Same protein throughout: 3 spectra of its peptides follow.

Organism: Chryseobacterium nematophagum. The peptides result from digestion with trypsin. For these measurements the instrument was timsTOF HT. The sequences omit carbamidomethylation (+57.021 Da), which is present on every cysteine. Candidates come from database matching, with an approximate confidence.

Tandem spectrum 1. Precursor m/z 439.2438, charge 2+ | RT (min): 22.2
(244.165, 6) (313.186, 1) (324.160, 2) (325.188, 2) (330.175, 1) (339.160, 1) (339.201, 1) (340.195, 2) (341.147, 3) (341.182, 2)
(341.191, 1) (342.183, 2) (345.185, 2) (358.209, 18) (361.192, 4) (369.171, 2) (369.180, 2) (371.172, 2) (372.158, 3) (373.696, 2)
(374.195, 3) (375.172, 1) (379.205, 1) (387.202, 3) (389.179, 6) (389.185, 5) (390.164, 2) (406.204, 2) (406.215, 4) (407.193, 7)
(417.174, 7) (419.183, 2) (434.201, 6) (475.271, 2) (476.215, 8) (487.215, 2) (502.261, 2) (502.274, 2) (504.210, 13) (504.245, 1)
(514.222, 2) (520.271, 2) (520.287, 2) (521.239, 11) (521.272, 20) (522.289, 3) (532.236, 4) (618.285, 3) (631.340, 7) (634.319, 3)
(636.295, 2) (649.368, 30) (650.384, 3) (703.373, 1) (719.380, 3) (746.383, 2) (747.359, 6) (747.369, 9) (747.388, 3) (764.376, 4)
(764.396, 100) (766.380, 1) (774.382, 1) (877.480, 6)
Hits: {"IDKYNPK": 0.99}
What each peak is: {"244.165": "y2", "325.188": "y5++", "339.201": "b3-H2O", "341.182": "y3-NH3", "358.209": "y3", "373.696": "y6-H2O++", "407.193": "int. DKY", "502.261": "b4-H2O", "504.245": "y4-NH3", "520.271": "b4", "521.239": "int. DKYN", "521.272": "y4", "634.319": "b5", "649.368": "y5", "746.383": "y6-H2O", "747.369": "y6-NH3", "764.396": "y6", "877.480": "precursor"}

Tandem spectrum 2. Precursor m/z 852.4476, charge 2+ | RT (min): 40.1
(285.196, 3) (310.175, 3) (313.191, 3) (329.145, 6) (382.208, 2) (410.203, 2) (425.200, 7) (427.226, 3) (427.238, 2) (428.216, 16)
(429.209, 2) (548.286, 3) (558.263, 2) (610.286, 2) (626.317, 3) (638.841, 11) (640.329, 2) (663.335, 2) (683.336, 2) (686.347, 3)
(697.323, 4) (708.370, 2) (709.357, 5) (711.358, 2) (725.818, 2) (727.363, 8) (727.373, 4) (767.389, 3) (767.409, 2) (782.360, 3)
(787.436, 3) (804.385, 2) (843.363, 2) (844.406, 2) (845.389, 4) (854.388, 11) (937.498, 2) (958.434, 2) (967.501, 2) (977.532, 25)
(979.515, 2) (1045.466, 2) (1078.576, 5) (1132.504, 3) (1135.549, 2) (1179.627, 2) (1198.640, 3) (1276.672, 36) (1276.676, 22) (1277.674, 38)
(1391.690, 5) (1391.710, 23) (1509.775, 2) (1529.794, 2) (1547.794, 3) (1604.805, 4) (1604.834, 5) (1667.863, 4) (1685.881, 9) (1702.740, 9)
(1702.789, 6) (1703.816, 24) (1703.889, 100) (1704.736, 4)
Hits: {"VGGVN[Deamidated]PTTPIQTIDYK": 0.99}
What each peak is: {"310.175": "y2", "313.191": "b4", "329.145": "int. GGVN[Deamidated]", "410.203": "b5-H2O", "425.200": "y3", "428.216": "b5", "626.317": "b7", "638.841": "y11++", "709.357": "b8-H2O", "727.363": "b8", "767.389": "y6", "937.498": "b10", "977.532": "y8", "1078.576": "y9", "1179.627": "y10", "1276.676": "y11", "1391.710": "y12", "1529.794": "y14-H2O", "1547.794": "y14", "1604.805": "y15", "1703.889": "precursor"}

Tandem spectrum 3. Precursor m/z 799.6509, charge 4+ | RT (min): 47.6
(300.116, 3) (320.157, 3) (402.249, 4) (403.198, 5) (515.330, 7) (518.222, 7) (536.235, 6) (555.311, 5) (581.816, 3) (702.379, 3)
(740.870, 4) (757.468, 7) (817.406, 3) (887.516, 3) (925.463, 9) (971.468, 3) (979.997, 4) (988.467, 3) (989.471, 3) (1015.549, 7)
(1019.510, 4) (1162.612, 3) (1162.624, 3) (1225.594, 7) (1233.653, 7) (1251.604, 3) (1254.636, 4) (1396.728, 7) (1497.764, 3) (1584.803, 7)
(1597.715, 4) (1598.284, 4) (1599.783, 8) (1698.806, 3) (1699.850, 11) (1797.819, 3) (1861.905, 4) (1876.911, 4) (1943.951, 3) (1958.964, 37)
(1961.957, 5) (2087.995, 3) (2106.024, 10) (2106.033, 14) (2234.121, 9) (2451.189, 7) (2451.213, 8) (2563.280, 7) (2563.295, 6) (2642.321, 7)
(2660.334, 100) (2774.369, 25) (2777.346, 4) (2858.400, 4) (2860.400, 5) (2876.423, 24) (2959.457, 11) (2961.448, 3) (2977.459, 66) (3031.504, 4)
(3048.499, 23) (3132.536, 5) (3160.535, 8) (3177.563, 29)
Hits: {"FATTDPLSEKFPYNSTYAFQ[Deamidated]ENKLGLGR": 0.95}
What each peak is: {"320.157": "b3", "402.249": "y4", "403.198": "b4-H2O", "515.330": "y5", "518.222": "b5-H2O", "536.235": "b5", "555.311": "int. PLSEK", "581.816": "y10++", "702.379": "int. PLSEKF", "740.870": "y13-NH3++", "757.468": "y7", "817.406": "y21+++", "971.468": "y17-NH3++", "1015.549": "y9", "1162.624": "y10", "1225.594": "y21++", "1233.653": "y11", "1396.728": "y12", "1497.764": "y13", "1584.803": "y14", "1598.284": "precursor++", "1698.806": "b15", "1861.905": "y16", "1958.964": "y17", "2106.033": "y18", "2234.121": "y19", "2563.280": "y22", "2642.321": "y23-H2O", "2660.334": "y23", "2858.400": "y25-H2O", "2876.423": "y25", "2959.457": "y26-H2O", "2977.459": "y26", "3048.499": "y27"}

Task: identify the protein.
RHS repeat-associated core domain-containing protein (D1632_15395, A0A3M7L9P9).

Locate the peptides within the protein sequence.
VGGVNPTTPIQTIDYK (527-542), FATTDPLSEKFPYNSTYAFQENKLGLGR (875-902), IDKYNPK (1044-1050).

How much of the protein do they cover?
Residues covered: 51; residues in the protein: 1097; coverage: 5%.